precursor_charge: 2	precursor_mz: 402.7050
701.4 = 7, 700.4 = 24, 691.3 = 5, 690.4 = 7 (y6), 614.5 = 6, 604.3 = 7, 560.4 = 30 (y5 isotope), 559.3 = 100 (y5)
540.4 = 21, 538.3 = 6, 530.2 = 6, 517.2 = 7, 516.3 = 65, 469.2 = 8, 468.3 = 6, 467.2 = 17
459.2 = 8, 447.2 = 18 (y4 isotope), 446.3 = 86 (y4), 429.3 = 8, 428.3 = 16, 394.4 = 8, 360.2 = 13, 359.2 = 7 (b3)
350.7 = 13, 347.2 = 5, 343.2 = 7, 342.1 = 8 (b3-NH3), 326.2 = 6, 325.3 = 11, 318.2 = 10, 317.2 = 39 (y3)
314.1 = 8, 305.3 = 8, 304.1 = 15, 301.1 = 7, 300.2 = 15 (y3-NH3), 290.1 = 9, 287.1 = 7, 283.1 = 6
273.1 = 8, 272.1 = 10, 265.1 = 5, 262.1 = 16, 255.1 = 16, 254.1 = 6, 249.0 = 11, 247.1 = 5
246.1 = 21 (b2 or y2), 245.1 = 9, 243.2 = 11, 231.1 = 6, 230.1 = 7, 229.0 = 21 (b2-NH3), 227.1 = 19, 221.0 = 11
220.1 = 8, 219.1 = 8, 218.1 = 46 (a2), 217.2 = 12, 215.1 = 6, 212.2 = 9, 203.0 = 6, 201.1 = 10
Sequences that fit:
1. NMIEAAR	moderate, 70%
2. NMLEAAR	very low, 30%
Mass alone cannot separate the I and L versions.
Precursor neutral mass: 803.395 Da

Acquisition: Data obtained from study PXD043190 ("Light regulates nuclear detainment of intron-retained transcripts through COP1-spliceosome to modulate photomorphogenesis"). Material from Arabidopsis thaliana was analysed. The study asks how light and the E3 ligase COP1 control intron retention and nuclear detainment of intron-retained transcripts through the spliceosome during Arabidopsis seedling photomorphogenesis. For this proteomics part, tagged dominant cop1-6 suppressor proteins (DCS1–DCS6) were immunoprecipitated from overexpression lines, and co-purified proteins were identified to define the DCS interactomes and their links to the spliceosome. Conditions of this sample: genotype: DCS5 overexpression (YFP tag); treatment: immunoprecipitation bait DCS5 (YFP tag). Proteins were digested with trypsin. Instrument: Orbitrap Fusion; fragmentation: HCD. MS2 resolution: low (0.5 m/z tolerance).